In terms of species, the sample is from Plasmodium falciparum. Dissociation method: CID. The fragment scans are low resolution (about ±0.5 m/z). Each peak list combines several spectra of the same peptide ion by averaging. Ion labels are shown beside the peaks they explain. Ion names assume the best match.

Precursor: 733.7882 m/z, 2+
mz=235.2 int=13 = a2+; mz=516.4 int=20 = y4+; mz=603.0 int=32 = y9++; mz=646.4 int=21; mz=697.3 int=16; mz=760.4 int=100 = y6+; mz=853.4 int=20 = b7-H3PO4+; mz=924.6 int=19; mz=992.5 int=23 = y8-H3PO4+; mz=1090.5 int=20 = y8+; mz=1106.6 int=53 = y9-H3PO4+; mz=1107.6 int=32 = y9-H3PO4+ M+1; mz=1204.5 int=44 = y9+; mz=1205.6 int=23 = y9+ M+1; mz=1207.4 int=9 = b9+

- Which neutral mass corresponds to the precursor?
  M = (m/z − 1.00728) × 2 = 1465.562 Da.

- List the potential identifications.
  MMNS[Phospho]YDEQQLK
Estimated probability: 0.98

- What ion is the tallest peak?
  The peak at m/z 760.4 belongs to y6+, i.e. the last 6 residues (DEQQLK), charge 1+.

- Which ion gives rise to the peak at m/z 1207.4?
  The ion observed at m/z 1207.4 is b9+. It represents the first 9 residues (MMNSYDEQQ), charge 1+.

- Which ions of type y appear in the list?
  y4, y6, y8 and y9.